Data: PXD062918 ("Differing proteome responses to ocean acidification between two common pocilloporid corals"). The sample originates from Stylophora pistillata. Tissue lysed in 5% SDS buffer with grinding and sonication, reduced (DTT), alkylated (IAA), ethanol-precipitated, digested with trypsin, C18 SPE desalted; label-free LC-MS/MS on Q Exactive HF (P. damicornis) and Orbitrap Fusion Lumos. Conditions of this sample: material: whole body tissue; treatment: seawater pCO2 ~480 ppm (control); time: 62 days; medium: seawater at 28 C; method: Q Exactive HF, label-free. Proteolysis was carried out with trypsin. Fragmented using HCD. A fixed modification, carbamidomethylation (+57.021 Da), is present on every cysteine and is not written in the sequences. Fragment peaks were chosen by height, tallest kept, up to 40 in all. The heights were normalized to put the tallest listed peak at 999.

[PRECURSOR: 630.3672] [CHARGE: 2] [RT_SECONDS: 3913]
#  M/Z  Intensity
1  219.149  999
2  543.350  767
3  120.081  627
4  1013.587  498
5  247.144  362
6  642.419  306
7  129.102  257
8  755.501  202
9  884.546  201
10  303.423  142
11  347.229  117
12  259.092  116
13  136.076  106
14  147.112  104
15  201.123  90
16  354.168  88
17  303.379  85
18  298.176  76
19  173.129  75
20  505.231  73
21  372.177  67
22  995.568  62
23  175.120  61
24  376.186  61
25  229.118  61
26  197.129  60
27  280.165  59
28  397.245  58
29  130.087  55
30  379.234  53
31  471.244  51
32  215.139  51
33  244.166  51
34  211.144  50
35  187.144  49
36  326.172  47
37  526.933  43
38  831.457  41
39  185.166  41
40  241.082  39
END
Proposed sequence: FVEEIVPVTVK, probability 99%
Theoretical neutral mass: 1258.7173 Da
Bond coverage: 7 of 10
Organism: Stylophora pistillata
What each peak is:
219.149  a2
543.350  y5
120.081  F immonium
1013.587  y9
247.144  b2
642.419  y6
129.102  y1-H2O
755.501  y7
884.546  y8
347.229  y3
259.092  EE internal
147.112  y1
201.123  VT internal
354.168  EEI-H2O internal
298.176  PVT internal
173.129  VT-CO internal
505.231  b4
372.177  EEI internal
995.568  y9-H2O
376.186  b3
229.118  VE internal
197.129  VP internal
280.165  PVT-H2O internal
397.245  VPVT internal
130.087  y1-NH3
471.244  VEEI internal
241.082  EE-H2O internal